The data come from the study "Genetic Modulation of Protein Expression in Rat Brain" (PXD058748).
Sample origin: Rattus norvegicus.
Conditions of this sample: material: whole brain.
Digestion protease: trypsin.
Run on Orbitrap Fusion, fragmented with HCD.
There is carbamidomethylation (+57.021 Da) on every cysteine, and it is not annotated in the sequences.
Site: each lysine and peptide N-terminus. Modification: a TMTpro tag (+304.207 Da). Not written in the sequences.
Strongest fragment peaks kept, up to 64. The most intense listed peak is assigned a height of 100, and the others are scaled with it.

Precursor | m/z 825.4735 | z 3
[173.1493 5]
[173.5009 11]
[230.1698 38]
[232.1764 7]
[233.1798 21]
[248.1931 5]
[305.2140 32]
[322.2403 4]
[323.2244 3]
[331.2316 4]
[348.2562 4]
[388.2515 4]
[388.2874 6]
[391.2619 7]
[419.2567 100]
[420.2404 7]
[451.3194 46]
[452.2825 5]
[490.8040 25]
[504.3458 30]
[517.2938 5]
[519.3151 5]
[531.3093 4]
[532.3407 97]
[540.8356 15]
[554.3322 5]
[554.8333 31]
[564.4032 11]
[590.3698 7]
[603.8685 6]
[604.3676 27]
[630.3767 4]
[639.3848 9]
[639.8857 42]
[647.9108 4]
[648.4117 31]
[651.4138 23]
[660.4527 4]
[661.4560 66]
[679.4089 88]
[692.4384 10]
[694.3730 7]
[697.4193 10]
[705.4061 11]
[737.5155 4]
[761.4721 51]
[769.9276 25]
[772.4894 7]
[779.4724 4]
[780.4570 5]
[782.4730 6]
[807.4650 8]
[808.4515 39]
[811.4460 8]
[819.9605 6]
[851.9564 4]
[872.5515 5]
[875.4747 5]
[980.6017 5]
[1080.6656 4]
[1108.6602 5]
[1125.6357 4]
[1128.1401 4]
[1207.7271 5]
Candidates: {"KQDGAVAMEM(ox)QPLK": 0.90}
Mods: oxidation on M10; Elemental formula: C89[13C]21H187N21[15N]6O31S2; Theoretical neutral mass: 2473.3854 Da; Share of listed intensity explained: 33%; Protein: Plasma membrane calcium-transporting ATPase 3 (Atp2b3, Q64568); Protein positions: 322-335; Residues whose order the peaks leave open: Q2-D3, M10-Q11
Ions assigned: 305.21: tag ion, 331.23: y3²⁺, 451.32: y1, 490.80: b3²⁺, 519.32: b4²⁺, 554.83: b5²⁺, 564.40: y2, 604.37: b6²⁺, 639.89: b7²⁺, 661.46: y3, 705.41: b8²⁺, 737.52: b1, 769.93: b9²⁺, 772.49: y4-NH3, 872.55: y5-CH4SO, 980.60: b3, 1080.67: a5, 1108.66: b5, 1207.73: b6